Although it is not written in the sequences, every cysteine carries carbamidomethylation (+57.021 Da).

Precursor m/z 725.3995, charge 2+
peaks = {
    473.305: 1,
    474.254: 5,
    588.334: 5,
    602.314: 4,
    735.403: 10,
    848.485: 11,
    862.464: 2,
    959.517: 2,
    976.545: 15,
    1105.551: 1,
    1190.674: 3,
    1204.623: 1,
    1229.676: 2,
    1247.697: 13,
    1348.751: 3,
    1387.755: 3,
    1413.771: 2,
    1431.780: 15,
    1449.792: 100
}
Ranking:
* TTGK[+86.0368]QLFDQVVK [strong]
PTMs: hydroxyisobutyrylation on K4
Molecular formula: C65H108N16O21
Calculated monoisotopic mass: 1448.7875 Da
Error: -2.1 ppm
Cleavages seen: 10 of 11
Cleavage: one end was not made by the enzyme
Stretches of unproven order: V11-K12
Interpreted peaks: 473.305 -> y4+, 474.254 -> b4+, 588.334 -> y5+, 602.314 -> b5+, 735.403 -> y6+, 848.485 -> y7+, 862.464 -> b7+, 959.517 -> y8-NH3+, 976.545 -> y8+, 1105.551 -> b9+, 1190.674 -> y9+, 1204.623 -> b10+, 1229.676 -> y10-H2O+, 1247.697 -> y10+, 1348.751 -> y11+, 1449.792 -> precursor+

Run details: The sample was sourced from Mus musculus. The protein sample was treated with trypsin for digestion. Spectra were acquired on timsTOF Pro. Charge deconvolution was applied to those fragments whose charge was readable.